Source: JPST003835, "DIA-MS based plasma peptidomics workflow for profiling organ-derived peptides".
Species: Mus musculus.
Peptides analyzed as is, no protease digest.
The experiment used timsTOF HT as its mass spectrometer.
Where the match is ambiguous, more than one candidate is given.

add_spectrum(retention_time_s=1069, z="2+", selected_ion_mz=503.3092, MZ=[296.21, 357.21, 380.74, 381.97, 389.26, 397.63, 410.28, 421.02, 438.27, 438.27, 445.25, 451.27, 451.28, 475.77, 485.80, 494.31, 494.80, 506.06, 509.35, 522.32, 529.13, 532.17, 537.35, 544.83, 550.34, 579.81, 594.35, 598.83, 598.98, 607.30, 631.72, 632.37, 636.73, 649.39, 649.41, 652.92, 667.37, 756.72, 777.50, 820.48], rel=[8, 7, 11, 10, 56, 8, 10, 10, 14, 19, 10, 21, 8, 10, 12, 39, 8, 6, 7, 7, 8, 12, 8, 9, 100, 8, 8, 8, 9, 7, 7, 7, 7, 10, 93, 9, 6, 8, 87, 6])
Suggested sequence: EVKVVYLR (confidence 99%)
Modified residues: none; Molecular formula: C47H80N12O12; Calculated mass: 1004.6019 Da; Mass error: +2.0 ppm; Cleavages seen: 4 of 7; Measured neutral mass: 1004.604 Da; Order not shown by the fragments: E1-V2, Y6-R8
Annotated peaks:
m/z 357.21: b3
m/z 380.74: y6-NH3 2+
m/z 389.26: y6 2+
m/z 438.27: b4-H2O
m/z 451.27: y3
m/z 494.31: p-H2O 2+
m/z 494.80: p-NH3 2+
m/z 550.34: y4
m/z 649.41: y5
m/z 777.50: y6